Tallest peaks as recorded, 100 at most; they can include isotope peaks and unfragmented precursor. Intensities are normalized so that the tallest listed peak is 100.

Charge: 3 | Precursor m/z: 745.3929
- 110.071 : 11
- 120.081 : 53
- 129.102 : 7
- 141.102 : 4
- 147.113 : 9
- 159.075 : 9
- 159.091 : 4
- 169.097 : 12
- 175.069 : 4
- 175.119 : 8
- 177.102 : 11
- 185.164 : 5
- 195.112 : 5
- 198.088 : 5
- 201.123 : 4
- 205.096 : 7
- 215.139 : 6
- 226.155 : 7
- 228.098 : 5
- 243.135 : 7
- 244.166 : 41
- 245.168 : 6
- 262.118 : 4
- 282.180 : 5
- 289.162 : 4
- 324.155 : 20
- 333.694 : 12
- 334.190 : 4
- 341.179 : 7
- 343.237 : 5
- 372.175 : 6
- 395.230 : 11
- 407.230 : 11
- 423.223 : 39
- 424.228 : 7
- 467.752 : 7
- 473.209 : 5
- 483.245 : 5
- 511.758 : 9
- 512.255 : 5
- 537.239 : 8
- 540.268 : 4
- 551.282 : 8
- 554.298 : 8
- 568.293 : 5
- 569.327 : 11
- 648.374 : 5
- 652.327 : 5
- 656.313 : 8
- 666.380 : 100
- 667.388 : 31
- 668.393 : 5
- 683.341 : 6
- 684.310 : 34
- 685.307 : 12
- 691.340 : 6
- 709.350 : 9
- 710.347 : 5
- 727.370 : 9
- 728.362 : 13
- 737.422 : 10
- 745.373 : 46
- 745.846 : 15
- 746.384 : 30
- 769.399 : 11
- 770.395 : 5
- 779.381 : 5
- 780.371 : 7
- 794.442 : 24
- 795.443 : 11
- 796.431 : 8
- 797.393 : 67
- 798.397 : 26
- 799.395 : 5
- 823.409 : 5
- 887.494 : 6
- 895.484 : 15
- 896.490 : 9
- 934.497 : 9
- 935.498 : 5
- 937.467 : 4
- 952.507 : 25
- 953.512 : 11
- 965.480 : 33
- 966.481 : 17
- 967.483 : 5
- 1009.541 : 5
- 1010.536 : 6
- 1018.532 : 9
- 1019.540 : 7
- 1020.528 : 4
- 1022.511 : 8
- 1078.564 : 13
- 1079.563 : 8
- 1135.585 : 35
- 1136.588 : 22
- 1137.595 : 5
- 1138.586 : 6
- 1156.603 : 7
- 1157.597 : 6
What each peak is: [(147.11, "y1+ +K"), (244.17, "y2+ +P"), (343.24, "y3+ +V"), (569.33, "y5+ +PE"), (666.38, "y6+ +P"), (333.69, "y6++"), (737.42, "y7+ +A"), (794.44, "y8+ +G"), (895.48, "y9+ +T"), (952.51, "y10+ +G"), (1156.60, "y12+ +GF"), (537.24, "b5+"), (684.31, "b6+ +F"), (797.39, "b7+ +I"), (965.48, "b9+ +PA"), (483.25, "b9++"), (1078.56, "b10+ +L"), (1135.59, "b11+ +G"), (568.29, "b11++"), (129.10, "y1-H2O+"), (226.16, "y2-H2O+"), (648.37, "y6-H2O+"), (934.50, "y10-H2O+"), (467.75, "y10-H2O++"), (1138.59, "y12-H2O+"), (779.38, "b7-H2O+"), (780.37, "b7-NH3+"), (937.47, "b19-H2O++"), (656.31, "a6+"), (769.40, "a7+"), (141.10, "internal-PA-CO"), (159.08, "internal-GT"), (169.10, "internal-PA"), (177.10, "internal-GF-CO"), (195.11, "internal-PP"), (205.10, "internal-GF"), (262.12, "internal-GFG"), (282.18, "internal-IPA"), (324.16, "internal-PPE"), (423.22, "internal-PPEV"), (110.07, "immonium H"), (120.08, "immonium F"), (245.17, "y2+ isotope"), (424.23, "internal-PPEV isotope"), (667.39, "y6+ isotope"), (668.39, "y6+ 2nd isotope"), (685.31, "b6+ isotope"), (795.44, "y8+ isotope"), (798.40, "b7+ isotope"), (799.40, "b7+ 2nd isotope"), (896.49, "y9+ isotope"), (935.50, "y10-H2O+ isotope"), (953.51, "y10+ isotope"), (966.48, "b9+ isotope"), (967.48, "b9+ 2nd isotope"), (1079.56, "b10+ isotope"), (1136.59, "b11+ isotope"), (1137.60, "b11+ 2nd isotope"), (1157.60, "y12+ isotope")]
Candidates:
1) LNDGHFIPALGFGTGAPPEVPK (secure)
PTMs: none
Elemental formula: C104H156N26O29
Precursor error: +1.7 ppm
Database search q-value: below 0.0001
Measured neutral mass: 2233.157 Da
Order not shown by the fragments: L1-H5, P8-A9, P18-E19

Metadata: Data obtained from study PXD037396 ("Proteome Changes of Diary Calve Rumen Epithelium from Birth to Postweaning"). The sample material stems from Bos taurus. Sample details: strain: Holstein; material: rumen epithelium. For digestion, trypsin was used. MS instrument: Q Exactive HF | fragmentation: HCD.